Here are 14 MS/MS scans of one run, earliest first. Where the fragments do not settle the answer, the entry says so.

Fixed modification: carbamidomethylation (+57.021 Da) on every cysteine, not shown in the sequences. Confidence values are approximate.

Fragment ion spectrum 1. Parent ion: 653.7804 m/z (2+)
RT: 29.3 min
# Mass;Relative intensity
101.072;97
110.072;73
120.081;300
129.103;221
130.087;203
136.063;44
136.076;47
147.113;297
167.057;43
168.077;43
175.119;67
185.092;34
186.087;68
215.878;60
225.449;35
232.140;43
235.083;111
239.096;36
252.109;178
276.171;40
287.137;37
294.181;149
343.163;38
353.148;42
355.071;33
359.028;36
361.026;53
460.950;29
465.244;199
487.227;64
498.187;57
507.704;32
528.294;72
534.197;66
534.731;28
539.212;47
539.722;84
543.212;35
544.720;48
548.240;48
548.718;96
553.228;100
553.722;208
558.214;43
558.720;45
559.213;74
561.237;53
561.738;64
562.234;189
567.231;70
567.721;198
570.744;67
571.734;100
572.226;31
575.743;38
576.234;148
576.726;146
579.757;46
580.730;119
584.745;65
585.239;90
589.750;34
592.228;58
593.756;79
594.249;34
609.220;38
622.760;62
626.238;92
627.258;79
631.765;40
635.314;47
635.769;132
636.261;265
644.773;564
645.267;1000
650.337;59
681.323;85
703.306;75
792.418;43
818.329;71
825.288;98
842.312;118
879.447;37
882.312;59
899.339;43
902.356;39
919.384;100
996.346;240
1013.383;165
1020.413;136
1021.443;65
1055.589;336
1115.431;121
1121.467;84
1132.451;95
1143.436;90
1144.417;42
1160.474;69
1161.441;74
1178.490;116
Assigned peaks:
y1: 147.11
y2: 294.18
y4: 465.24
y6: 681.32
y7: 818.33
y8: 919.38
y9: 1020.41
y10: 1121.47
y10 2+: 561.24
y11: 1178.49
y11 2+: 589.75
b2: 186.09
b3: 287.14
b6: 626.24
b8: 842.31
b9: 899.34
b10: 1013.38
y1-H2O: 129.10
y1-NH3: 130.09
y2-H2O: 276.17
y8-NH3: 902.36
y11-H2O: 1160.47
b2-H2O: 168.08
b6-NH3: 609.22
b8-NH3: 825.29
b9-NH3: 882.31
b10-NH3: 996.35
a1: 101.07
precursor-H2O 2+: 644.77
precursor-NH3 2+: 645.27
Imm-F: 120.08
y10 2+ 13C: 561.74
Best match: QGTTTDTDGNFK plus a sodium ion in place of a proton (+21.982 Da), site not determined
Confidence: 90%
From protein: TonB-dependent receptor (PBR_1563, D8DTX7); Residues: 53-64

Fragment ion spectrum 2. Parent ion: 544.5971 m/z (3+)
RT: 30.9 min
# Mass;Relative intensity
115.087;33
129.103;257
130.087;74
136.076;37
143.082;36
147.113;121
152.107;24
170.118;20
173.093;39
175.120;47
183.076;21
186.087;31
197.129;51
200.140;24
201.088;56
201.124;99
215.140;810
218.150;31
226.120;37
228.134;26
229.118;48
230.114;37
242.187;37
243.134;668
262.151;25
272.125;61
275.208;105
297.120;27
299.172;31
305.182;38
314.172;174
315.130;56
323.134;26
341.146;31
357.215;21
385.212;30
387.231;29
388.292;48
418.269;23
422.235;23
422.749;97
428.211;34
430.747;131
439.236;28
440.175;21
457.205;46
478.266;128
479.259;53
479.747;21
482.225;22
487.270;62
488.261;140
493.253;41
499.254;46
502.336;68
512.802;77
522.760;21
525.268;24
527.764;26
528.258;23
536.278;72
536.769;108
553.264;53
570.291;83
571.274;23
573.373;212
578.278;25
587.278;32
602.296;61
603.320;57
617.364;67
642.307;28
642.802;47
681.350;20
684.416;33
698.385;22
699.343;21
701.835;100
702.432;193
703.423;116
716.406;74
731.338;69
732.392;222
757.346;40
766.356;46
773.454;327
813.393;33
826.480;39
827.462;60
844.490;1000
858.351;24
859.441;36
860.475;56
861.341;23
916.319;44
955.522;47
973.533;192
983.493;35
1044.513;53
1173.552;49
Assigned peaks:
y1: 175.12
y3: 439.24
y4: 602.30
y5: 731.34
y6: 859.44
y8: 1044.51
y8 2+: 522.76
y9: 1173.55
y11 2+: 701.84
y12 2+: 766.36
b2: 229.12
b5: 587.28
y9-H2O 2+: 578.28
y10-H2O 2+: 642.31
y10-NH3 2+: 642.80
y12-H2O 2+: 757.35
a2: 201.12
Imm-Y: 136.08
Best match: VETQEGQKEYYTR via the M+1 peak
Confidence: 90%
From protein: Uncharacterized protein (PBR_2055, D8DWM1); Residues: 214-226

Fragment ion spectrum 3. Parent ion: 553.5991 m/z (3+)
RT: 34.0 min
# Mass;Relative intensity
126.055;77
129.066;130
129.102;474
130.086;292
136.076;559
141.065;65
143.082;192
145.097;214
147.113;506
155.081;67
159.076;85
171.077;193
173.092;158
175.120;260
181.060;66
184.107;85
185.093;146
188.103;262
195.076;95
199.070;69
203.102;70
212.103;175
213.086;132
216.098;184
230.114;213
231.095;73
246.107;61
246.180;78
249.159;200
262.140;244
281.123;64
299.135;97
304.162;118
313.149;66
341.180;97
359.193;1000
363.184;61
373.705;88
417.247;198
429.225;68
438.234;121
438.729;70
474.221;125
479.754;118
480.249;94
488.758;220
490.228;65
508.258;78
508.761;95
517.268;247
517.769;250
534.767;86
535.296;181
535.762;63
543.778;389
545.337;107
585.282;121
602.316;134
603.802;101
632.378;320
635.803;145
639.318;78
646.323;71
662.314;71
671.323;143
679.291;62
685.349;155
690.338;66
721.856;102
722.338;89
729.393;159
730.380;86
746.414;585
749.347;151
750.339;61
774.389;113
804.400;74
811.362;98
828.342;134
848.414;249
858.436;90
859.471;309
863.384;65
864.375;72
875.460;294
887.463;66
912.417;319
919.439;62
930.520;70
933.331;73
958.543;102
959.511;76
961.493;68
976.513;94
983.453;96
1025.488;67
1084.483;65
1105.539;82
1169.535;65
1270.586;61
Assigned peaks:
y1: 147.11
y2: 262.14
y3: 359.19
y4: 474.22
y5: 602.32
y6: 749.35
y7: 912.42
y8: 1025.49
y10 2+: 585.28
y11: 1270.59
y11 2+: 635.80
y12 2+: 671.32
y13 2+: 721.86
b2: 216.10
y1-H2O: 129.10
y1-NH3: 130.09
y3-H2O: 341.18
y6-CH4SO: 685.35
y7-CH4SO: 848.41
y11-CH4SO 2+: 603.80
y12-H2O 2+: 662.31
b2-NH3: 199.07
b3-H2O: 299.14
a2: 188.10
int ATG-H2O: 212.10
int ATG: 230.11
int TGS: 246.11
Imm-Y: 136.08
Best match: NTTATGSLYM(+15.99)KDPDK via the M+1 peak
Confidence: 99%
From protein: Outer membrane lipoprotein carrier protein LolA (PBR_1471, D8DTI7); Residues: 54-68

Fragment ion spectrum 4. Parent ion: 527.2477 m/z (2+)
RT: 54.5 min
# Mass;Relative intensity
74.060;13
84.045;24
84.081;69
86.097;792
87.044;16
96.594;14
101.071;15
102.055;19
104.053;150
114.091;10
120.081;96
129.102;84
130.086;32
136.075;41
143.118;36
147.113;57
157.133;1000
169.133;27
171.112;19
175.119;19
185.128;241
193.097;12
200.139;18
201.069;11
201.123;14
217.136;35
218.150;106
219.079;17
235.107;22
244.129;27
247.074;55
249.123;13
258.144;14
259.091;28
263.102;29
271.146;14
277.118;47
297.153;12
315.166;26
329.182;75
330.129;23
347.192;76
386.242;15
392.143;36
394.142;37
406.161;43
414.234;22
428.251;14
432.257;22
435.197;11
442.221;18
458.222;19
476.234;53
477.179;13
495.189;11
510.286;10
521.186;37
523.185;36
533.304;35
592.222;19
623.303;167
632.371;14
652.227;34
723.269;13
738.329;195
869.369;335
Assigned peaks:
y1: 147.11
y2: 218.15
y3: 347.19
y4: 476.23
y5: 623.30
y6: 738.33
y7: 869.37
b2: 185.13
y1-H2O: 129.10
y1-NH3: 130.09
y2-H2O: 200.14
y2-NH3: 201.12
y3-H2O: 329.18
y4-H2O: 458.22
a2: 157.13
int MD-CO: 219.08
int DF-CO: 235.11
int MD: 247.07
int FE-CO: 249.12
int EE: 259.09
int DF: 263.10
int FE: 277.12
int EEA: 330.13
int DFE: 392.14
int MDF: 394.14
int FEE: 406.16
int DFEE: 521.19
int MDFE: 523.19
Imm-E-H2O: 84.05
Imm-K-NH3: 84.08
Imm-L/I: 86.10
Imm-E: 102.06
Imm-M: 104.05
Imm-F: 120.08
Best match: AIMDFEEAK
Confidence: 99%
From protein: Aspartate 1-decarboxylase (panD, D8DWA7); Residues: 91-99; Specificity: one end was not made by the enzyme

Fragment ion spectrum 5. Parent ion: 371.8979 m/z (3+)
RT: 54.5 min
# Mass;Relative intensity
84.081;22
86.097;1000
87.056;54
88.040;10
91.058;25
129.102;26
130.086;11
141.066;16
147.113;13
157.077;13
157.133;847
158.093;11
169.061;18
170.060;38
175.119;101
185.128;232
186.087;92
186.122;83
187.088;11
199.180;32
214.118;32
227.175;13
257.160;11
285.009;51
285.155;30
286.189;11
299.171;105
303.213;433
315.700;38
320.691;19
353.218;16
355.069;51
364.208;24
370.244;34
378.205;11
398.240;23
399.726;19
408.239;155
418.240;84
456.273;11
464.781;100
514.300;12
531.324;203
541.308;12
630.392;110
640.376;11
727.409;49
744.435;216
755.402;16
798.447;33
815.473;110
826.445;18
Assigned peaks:
y1: 175.12
y2: 303.21
y3: 418.24
y4: 531.32
y5: 630.39
y5 2+: 315.70
y6: 744.44
y7: 815.47
y7 2+: 408.24
y8 2+: 464.78
b2: 185.13
y1-NH3: 158.09
y2-NH3: 286.19
y4-NH3: 514.30
y4-H2O 2+: 257.16
y6-NH3: 727.41
y6-NH3 2+: 364.21
y7-NH3: 798.45
y7-NH3 2+: 399.73
y8-NH3 2+: 456.27
a2: 157.13
int AN: 186.09
int NV-CO: 186.12
int IL-CO: 199.18
int NV: 214.12
int IL: 227.18
int ANV: 285.16
int LAN: 299.17
int LANV: 398.24
Imm-K-NH3: 84.08
Imm-L/I: 86.10
Imm-N: 87.06
Imm-D: 88.04
int AN 13C: 187.09
Best match: AILANVLDKR via the M+1 peak
Confidence: 99%
From protein: Alpha-2-macroglobulin family N-region (PBR_0909, D8DVA9); Residues: 1589-1598

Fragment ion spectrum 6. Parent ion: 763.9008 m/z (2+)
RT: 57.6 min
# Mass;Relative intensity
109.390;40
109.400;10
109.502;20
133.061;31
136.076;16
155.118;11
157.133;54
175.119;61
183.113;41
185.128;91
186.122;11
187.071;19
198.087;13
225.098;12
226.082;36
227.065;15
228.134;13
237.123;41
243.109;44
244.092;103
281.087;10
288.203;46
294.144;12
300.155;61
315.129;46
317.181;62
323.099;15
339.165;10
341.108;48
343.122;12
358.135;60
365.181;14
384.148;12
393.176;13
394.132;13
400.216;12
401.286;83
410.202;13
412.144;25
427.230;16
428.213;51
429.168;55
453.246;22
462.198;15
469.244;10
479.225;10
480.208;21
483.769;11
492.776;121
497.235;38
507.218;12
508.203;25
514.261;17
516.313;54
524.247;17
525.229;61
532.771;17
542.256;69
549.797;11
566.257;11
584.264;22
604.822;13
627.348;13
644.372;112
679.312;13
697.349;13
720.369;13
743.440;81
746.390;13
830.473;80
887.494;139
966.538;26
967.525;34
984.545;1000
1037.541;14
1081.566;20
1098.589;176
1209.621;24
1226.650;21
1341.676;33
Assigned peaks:
y1: 175.12
y2: 288.20
y3: 401.29
y4: 516.31
y5: 644.37
y6: 743.44
y7: 830.47
y8: 887.49
y9: 984.55
y9 2+: 492.78
y10: 1098.59
y10 2+: 549.80
y11: 1226.65
y12: 1341.68
b2: 185.13
b3: 300.16
b4: 428.21
b5: 542.26
y5-NH3: 627.35
y9-H2O: 966.54
y9-NH3: 967.53
y9-H2O 2+: 483.77
y10-NH3: 1081.57
y11-NH3: 1209.62
y11-H2O 2+: 604.82
b4-H2O: 410.20
b5-H2O: 524.25
b5-NH3: 525.23
a2: 157.13
a4: 400.22
a5: 514.26
int AD: 187.07
int VQ: 228.13
int QN: 243.11
int DQ: 244.09
int ADQ: 315.13
int DQN: 358.14
int PGSVQD: 584.26
Best match: IADQNPGSVQDILR via the M+1 peak
Confidence: 99%
From protein: Outer membrane protein (PBR_0516, D8DT22); Residues: 130-143

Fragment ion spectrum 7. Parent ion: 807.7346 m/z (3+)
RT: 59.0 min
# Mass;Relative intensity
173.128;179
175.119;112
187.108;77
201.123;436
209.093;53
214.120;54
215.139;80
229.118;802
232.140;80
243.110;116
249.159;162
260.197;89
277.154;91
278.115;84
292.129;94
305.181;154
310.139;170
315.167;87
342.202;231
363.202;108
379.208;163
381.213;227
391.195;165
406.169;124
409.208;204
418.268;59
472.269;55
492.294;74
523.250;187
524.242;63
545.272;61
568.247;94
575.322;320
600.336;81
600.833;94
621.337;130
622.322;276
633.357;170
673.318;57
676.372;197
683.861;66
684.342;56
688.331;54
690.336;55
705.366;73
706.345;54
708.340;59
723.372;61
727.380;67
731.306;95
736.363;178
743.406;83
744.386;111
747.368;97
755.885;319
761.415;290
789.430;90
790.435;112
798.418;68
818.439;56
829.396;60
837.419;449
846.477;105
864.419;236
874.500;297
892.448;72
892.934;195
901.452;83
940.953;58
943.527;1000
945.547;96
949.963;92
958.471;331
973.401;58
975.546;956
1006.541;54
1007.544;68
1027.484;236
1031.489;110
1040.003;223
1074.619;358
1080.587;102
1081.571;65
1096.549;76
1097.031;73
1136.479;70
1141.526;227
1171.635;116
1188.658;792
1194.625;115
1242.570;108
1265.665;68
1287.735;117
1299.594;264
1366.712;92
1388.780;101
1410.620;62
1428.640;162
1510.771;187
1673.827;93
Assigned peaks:
y2: 260.20
y5: 575.32
y6: 676.37
y8: 846.48
y9: 943.53
y9 2+: 472.27
y10: 1080.59
y11: 1194.63
y12: 1265.67
y13: 1366.71
y13 2+: 683.86
y14 2+: 727.38
y15: 1510.77
y15 2+: 755.89
y16: 1673.83
y16 2+: 837.42
y17 2+: 901.45
y18 2+: 958.47
y19 2+: 1040.00
y20 2+: 1096.55
b2: 229.12
b3: 342.20
b6: 747.37
y17-H2O 2+: 892.45
y17-NH3 2+: 892.93
y18-NH3 2+: 949.96
y19-NH3 2+: 1031.49
a2: 201.12
int IYN: 391.20
int YNQ: 406.17
Best match: VEIYNQYGSTANHPGITPSMIK via the M+1 peak
Confidence: 99%
From protein: Putative lipoprotein (PBR_0184, D8DZX7); Residues: 438-459

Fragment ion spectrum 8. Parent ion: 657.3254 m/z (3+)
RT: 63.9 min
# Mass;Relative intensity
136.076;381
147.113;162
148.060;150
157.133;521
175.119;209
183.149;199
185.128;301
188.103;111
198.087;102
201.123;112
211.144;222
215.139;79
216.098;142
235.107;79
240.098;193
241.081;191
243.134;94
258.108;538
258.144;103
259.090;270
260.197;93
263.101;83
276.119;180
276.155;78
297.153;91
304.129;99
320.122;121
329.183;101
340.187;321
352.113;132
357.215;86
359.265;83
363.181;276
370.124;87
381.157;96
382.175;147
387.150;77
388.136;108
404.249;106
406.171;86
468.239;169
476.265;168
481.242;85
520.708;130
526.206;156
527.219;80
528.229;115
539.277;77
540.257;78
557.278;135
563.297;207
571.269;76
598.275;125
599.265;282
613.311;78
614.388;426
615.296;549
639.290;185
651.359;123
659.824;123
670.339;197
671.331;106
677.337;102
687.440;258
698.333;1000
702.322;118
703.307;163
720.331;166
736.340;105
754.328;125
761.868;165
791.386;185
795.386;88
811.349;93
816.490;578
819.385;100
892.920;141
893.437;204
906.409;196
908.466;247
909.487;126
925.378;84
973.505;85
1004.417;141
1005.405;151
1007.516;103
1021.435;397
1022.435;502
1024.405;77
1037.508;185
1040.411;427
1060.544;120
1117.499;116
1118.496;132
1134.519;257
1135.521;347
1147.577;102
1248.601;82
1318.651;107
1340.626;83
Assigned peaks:
y1: 147.11
y2: 276.16
y3: 404.25
y5: 614.39
y8: 973.51
y9: 1060.54
y10: 1147.58
y12: 1318.65
y12 2+: 659.82
y14 2+: 761.87
y15 2+: 819.39
y16 2+: 892.92
b2: 185.13
y2-H2O: 258.14
a2: 157.13
Best match: ALFDGFGNSSNNMPLKEK via the M+1 peak
Confidence: 90%
From protein: Cardiolipin synthase (cls, D8DWP6); Residues: 102-119

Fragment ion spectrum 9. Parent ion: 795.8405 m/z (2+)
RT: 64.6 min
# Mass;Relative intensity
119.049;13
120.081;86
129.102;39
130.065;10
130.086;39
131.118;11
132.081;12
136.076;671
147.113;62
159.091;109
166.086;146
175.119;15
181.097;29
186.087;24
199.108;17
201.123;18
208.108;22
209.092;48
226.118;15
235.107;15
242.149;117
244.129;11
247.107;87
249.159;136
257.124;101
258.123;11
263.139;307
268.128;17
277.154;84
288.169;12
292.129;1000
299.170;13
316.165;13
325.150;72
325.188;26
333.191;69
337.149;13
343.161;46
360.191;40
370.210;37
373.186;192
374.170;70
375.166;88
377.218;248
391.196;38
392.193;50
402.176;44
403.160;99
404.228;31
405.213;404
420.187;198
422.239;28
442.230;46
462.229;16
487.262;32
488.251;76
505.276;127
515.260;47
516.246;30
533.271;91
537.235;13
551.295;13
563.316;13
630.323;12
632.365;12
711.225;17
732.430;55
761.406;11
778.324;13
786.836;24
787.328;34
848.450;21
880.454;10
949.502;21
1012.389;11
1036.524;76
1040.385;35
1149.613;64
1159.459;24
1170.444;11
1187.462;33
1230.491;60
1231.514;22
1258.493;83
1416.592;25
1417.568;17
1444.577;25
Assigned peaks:
y1: 147.11
y2: 333.19
y3: 404.23
y4: 551.30
y7: 880.45
b7: 711.23
b10: 1040.39
b11: 1187.46
b12: 1258.49
b13: 1444.58
y1-H2O: 129.10
y1-NH3: 130.09
y2-NH3: 316.17
a10: 1012.39
a11: 1159.46
a12: 1230.49
precursor-H2O 2+: 786.84
precursor-NH3 2+: 787.33
Imm-F: 120.08
Imm-W: 159.09
Best match: GSNNNSDESLFAWK with a sodium ion in place of a proton (+21.982 Da) (unlocalised)
Confidence: 40%
Could also be: other - 60%

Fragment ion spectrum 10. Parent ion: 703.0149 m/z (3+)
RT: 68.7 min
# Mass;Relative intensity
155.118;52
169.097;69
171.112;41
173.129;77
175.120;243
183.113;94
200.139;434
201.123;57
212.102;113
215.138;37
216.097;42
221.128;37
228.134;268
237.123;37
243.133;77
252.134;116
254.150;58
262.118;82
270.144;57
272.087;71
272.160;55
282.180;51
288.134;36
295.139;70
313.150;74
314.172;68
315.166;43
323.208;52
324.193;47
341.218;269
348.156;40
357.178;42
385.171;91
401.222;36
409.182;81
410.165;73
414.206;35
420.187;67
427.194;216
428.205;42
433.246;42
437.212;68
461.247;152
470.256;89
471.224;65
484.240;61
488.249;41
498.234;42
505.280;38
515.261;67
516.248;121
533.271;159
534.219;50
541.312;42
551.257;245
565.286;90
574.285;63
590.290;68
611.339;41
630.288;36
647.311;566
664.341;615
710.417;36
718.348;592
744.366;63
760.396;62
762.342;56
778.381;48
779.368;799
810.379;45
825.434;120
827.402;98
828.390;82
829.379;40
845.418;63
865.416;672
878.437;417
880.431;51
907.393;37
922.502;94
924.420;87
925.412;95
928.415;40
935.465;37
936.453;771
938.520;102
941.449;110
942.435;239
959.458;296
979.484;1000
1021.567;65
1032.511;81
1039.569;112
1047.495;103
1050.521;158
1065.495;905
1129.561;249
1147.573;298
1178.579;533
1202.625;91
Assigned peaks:
y1: 175.12
y3: 437.21
y4: 551.26
y5: 664.34
y6: 779.37
y7: 878.44
y8: 979.48
y9: 1050.52
y10: 1147.57
y10 2+: 574.29
b2: 171.11
b3: 272.16
b5: 533.27
b7: 744.37
b8: 845.42
b9: 959.46
y3-NH3: 420.19
y5-NH3: 647.31
y6-NH3: 762.34
y9-H2O: 1032.51
y10-H2O: 1129.56
y10-H2O 2+: 565.29
y14-H2O 2+: 778.38
b3-H2O: 254.15
b4-H2O: 401.22
b5-H2O: 515.26
b5-NH3: 516.25
b8-H2O: 827.40
b8-NH3: 828.39
b9-H2O: 941.45
b9-NH3: 942.44
a5: 505.28
int PA: 169.10
int TV-CO: 173.13
int TV-H2O: 183.11
int LN-CO: 200.14
int TV: 201.12
int NP: 212.10
int NT: 216.10
int LN: 228.13
int PAT-H2O: 252.13
int FN: 262.12
int PAT: 270.14
int PNT-H2O: 295.14
int PNT: 313.15
int NPNT: 427.19
int PATVD: 484.24
Best match: IGTFNPNTNPATVDLNFDR via the M+1 peak
Confidence: 99%
From protein: Small ribosomal subunit protein bS16 (rpsP, D8DW52); Residues: 37-55

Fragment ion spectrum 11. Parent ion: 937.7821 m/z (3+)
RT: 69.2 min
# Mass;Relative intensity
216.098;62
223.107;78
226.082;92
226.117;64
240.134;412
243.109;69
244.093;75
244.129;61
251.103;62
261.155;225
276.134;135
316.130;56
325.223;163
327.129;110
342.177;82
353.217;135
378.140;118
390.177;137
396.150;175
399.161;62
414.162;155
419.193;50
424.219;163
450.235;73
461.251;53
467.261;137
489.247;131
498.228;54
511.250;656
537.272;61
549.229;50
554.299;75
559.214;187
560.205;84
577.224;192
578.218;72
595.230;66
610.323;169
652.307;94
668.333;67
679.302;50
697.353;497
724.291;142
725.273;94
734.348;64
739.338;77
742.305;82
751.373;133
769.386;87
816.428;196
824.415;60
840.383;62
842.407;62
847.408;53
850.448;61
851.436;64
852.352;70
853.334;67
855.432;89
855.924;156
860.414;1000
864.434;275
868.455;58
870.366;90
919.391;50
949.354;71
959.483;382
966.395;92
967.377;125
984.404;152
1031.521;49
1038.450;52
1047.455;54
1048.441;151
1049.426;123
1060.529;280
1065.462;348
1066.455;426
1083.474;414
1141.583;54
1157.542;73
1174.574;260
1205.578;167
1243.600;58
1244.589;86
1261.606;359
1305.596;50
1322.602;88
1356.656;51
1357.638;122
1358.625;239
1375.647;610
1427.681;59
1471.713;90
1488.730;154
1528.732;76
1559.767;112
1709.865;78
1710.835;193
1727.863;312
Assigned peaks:
y2: 261.16
y3: 424.22
y4: 511.25
y5: 610.32
y6: 697.35
y7: 860.41
y8: 959.48
y9: 1060.53
y10: 1174.57
y11: 1261.61
y12: 1375.65
y13: 1488.73
y14: 1559.77
y16: 1727.86
y16 2+: 864.43
b2: 244.09
b5: 595.23
b6: 742.31
b7: 870.37
b8: 984.40
b9: 1083.47
b12: 1322.60
y2-NH3: 244.13
y7-H2O: 842.41
y10-NH3: 1157.54
y11-H2O: 1243.60
y11-NH3: 1244.59
y12-H2O: 1357.64
y12-NH3: 1358.63
y13-NH3: 1471.71
y16-H2O: 1709.87
y16-NH3: 1710.84
y16-H2O 2+: 855.43
y16-NH3 2+: 855.92
b2-H2O: 226.08
b3-H2O: 327.13
b4-H2O: 414.16
b5-H2O: 577.22
b6-H2O: 724.29
b6-NH3: 725.27
b7-H2O: 852.35
b7-NH3: 853.33
b8-H2O: 966.40
b8-NH3: 967.38
b9-H2O: 1065.46
b9-NH3: 1066.46
a2: 216.10
int SY-CO: 223.11
int PAA: 240.13
int QN: 243.11
int SY: 251.10
int FQ: 276.13
int QNV: 342.18
int PAAI: 353.22
int FQN: 390.18
int PAAIN: 467.26
int FQNV: 489.25
Best match: ENTSYFQNVPAAINSNTVYSVSYNK via the M+1 peak
Confidence: 99%
From protein: Putative lipoprotein (PBR_1205, D8DZ94); Residues: 290-314

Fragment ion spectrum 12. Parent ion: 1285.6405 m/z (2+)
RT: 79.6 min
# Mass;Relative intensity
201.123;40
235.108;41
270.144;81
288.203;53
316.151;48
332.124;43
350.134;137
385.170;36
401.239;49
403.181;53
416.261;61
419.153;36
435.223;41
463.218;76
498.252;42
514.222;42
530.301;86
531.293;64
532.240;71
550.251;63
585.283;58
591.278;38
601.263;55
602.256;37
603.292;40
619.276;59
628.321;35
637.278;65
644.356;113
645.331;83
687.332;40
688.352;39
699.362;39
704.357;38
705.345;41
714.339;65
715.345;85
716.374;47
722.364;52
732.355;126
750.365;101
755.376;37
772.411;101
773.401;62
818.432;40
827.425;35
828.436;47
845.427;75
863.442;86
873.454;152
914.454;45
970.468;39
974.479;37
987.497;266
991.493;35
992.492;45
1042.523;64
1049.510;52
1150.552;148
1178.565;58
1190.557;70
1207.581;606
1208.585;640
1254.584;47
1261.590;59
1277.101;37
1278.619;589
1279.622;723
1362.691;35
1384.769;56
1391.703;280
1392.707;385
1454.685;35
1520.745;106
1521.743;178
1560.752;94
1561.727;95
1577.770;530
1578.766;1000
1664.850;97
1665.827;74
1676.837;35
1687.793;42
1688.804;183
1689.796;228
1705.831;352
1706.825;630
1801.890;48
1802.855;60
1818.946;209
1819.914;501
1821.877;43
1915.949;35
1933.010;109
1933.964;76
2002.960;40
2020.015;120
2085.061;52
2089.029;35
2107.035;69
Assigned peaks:
y2: 288.20
y3: 416.26
y4: 530.30
y5: 644.36
y6: 772.41
y7: 873.45
y8: 987.50
y9: 1150.55
y10: 1207.58
y11: 1278.62
y12: 1391.70
y13: 1520.75
y14: 1577.77
y15: 1706.83
y16: 1819.91
y17: 1933.01
y18: 2020.02
y19: 2107.04
b2: 235.11
b3: 350.13
b4: 463.22
b5: 550.25
b6: 637.28
b7: 750.37
b8: 863.44
b9: 992.49
b10: 1049.51
b11: 1178.57
b13: 1362.69
y6-NH3: 755.38
y8-NH3: 970.47
y10-NH3: 1190.56
y11-NH3: 1261.59
y14-NH3: 1560.75
y15-H2O: 1688.80
y15-NH3: 1689.80
y16-H2O: 1801.89
y16-NH3: 1802.86
y17-NH3: 1915.95
y18-NH3: 2002.96
y19-H2O: 2089.03
b3-H2O: 332.12
b5-H2O: 532.24
b6-H2O: 619.28
b7-H2O: 732.36
b8-H2O: 845.43
b9-H2O: 974.48
a4: 435.22
int LS: 201.12
int SDL: 316.15
int LSSL: 401.24
int SDLS: 403.18
y10 13C: 1208.59
y11 13C: 1279.62
y12 13C: 1392.71
y13 13C: 1521.74
y14 13C: 1578.77
Best match: FSDLSSLLQ(+0.98)GEIAGYNTQNNQIR via the M+1 peak
Confidence: 90%
From protein: TonB-dependent receptor (PBR_1565, D8DU05); Residues: 160-182

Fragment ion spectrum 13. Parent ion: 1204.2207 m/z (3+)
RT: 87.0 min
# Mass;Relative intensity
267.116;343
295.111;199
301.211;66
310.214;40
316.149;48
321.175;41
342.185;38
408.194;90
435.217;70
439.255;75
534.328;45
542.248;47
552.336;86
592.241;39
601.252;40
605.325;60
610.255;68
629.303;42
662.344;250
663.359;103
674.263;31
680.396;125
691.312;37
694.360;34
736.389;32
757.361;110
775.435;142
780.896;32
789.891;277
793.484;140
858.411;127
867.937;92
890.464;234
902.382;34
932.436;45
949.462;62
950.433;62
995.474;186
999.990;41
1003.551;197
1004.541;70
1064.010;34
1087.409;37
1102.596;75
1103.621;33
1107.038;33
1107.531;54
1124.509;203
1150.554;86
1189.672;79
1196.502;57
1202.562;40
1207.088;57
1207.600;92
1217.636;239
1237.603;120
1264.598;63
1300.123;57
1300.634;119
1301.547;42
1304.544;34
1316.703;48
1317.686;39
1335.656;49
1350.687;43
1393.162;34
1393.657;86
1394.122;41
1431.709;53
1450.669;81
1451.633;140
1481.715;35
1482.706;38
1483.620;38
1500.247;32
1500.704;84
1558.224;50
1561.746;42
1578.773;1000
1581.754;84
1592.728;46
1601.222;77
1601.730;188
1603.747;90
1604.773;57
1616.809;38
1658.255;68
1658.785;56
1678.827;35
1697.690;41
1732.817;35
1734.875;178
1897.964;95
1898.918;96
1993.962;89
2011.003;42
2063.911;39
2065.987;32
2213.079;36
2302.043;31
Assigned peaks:
y4: 629.30
y6: 757.36
y7: 858.41
y8: 995.47
y9: 1124.51
y10: 1237.60
y11: 1350.69
y12: 1481.72
y13: 1578.77
y13 2+: 789.89
y15: 1734.88
y15 2+: 867.94
y16: 1897.96
y16 2+: 949.46
y17: 2011.00
y19: 2213.08
y19 2+: 1107.04
y20 2+: 1150.55
y21 2+: 1207.09
y22 2+: 1264.60
y23 2+: 1300.12
y24 2+: 1335.66
y25 2+: 1393.16
y26 2+: 1450.67
y29 2+: 1601.22
b2: 295.11
b3: 408.19
b5: 610.26
b14: 1483.62
y13-NH3: 1561.75
y13-H2O 2+: 780.90
y17-NH3: 1993.96
y29-NH3 2+: 1592.73
b5-H2O: 592.24
b6-H2O: 691.31
a2: 267.12
int LSD: 316.15
int PML: 342.19
y19 2+ 13C: 1107.53
y23 2+ 13C: 1300.63
y25 2+ 13C: 1393.66
y12 13C: 1482.71
y29 2+ 13C: 1601.73
Best match: MYLSDVDDAADLSSDLYGVPMLIEHTGAYQYR via the M+2 peak
Confidence: 99%
From protein: Uncharacterized protein (PBR_0282, D8DV03); Residues: 232-263

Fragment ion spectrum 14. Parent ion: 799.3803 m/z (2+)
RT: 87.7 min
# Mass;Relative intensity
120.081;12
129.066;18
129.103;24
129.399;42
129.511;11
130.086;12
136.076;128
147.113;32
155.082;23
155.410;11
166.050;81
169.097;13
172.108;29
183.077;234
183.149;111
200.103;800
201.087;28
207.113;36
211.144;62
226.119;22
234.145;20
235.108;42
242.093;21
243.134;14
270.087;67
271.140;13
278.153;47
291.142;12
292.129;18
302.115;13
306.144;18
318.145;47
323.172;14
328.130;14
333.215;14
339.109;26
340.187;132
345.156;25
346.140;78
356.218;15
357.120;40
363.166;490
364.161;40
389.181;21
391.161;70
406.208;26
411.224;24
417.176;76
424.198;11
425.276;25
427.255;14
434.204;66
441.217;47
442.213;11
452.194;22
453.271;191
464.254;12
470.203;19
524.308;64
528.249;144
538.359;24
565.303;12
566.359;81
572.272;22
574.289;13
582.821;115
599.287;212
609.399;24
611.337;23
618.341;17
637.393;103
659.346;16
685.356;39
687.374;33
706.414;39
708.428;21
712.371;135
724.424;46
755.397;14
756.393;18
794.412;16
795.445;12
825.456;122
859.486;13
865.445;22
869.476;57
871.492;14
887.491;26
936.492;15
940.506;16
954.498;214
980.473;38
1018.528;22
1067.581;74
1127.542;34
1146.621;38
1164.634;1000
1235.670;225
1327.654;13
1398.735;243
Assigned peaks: -
Best match: unknown

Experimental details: The specimen is from Segatella baroniae B14. Sample details: strain: B14; material: cells; medium: M2-B. Peptides were generated by digestion with trypsin. Spectra were recorded on Q Exactive HF using HCD fragmentation.